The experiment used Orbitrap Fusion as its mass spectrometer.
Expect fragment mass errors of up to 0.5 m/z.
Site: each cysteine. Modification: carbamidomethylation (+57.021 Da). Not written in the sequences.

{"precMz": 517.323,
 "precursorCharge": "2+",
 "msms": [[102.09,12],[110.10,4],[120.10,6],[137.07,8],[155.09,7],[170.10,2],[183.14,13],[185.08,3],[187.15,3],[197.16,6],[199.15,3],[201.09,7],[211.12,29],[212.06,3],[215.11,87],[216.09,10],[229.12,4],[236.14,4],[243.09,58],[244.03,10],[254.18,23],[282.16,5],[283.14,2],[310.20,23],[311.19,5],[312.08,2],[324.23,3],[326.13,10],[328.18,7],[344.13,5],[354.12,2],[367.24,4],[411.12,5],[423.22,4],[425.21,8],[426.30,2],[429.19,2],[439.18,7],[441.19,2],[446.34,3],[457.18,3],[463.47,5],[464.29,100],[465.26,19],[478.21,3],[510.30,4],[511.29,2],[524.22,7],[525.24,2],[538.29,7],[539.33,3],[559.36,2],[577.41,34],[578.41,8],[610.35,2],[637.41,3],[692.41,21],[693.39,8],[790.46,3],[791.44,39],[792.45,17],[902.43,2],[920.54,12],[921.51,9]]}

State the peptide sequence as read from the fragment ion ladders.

The precursor appears at m/z 517.323 with charge 2+; its neutral mass is 1032.631 Da.

Here is the y series, read from the C-terminus and starting from water plus a proton (19.018):
y(n) 155.09: +136.07 = a gap that this step does not resolve
y(n) 254.18: +99.09 = V
y(n) 367.24: +113.06 = L/I
y(n) 464.29: +97.05 = P
y(n) 577.41: +113.12 = L/I
y(n) 692.41: +115.00 = D
y(n) 791.44: +99.03 = V
y(n) 920.54: +129.10 = E
Step from the last y ion to MH+: 113.10 = L/I

Reading from the N-terminal end, the b series starts at a proton (1.007):
b2 243.09: +242.08 = possibly E + L/I, or K/Q + N
b4 457.18: +214.09 = possibly D + V, or L/I + T

What the steps support is LEVDLPLV<gap 136.07>; they leave the rest open. L stands for leucine or isoleucine, which have the same mass.

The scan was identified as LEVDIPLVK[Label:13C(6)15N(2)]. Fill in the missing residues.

K[Label:13C(6)15N(2)] accounts for the 136.07 gap (calc. 136.109).
Total: 1032.631 Da calculated, 1032.631 Da from the precursor.

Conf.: 0.99
Peak identities: 464.29 y4, 215.11 a2, 243.09 b2, 791.44 y7, 577.41 y5, 254.18 y2, 692.41 y6, 465.26 y4 isotope, 792.45 y7 isotope, 920.54 y8, 921.51 y8 isotope, 137.07 y1-H2O, 693.39 y6 isotope, 578.41 y5 isotope, 155.09 y1, 439.18 b4-H2O, 236.14 y2-H2O, 367.24 y3, 457.18 b4, 324.23 b3-H2O, 902.43 y8-H2O, 559.36 y5-H2O, 429.19 a4